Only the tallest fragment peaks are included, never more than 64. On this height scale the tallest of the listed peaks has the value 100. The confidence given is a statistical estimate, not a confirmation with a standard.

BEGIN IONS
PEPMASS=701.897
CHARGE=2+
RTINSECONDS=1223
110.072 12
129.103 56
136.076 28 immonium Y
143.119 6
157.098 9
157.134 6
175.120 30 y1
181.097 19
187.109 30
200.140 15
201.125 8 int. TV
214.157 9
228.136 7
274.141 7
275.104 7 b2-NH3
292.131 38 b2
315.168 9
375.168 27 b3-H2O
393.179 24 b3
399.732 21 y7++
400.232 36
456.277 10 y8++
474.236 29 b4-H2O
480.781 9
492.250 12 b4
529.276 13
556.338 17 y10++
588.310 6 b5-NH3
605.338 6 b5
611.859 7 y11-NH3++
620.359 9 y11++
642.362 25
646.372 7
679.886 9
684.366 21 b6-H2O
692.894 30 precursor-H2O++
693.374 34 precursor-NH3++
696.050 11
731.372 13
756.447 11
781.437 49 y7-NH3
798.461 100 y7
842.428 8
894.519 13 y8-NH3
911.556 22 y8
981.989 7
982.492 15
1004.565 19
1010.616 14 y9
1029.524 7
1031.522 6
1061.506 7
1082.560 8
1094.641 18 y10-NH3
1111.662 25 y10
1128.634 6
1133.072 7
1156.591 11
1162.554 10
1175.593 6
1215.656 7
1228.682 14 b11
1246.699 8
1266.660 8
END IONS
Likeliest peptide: YQTVIPAGIRER (prob. 99%)
PTMs: none
Formula: C62H103N19O18
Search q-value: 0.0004
Neutral mass: 1401.779 Da
Stretches of unproven order: P6-E11

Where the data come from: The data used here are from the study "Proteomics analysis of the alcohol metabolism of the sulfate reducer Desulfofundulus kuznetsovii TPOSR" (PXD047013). The sample derives from Desulfofundulus sp. TPOSR. Sample conditions: strain: TPOSR (DSM 110707); genome: GCF_011393055.1; material: cells; treatment: lactate (20 mM) as electron donor; time: mid-exponential phase. Protease: trypsin. Which instrument and fragmentation? Orbitrap Exploris 480 and HCD.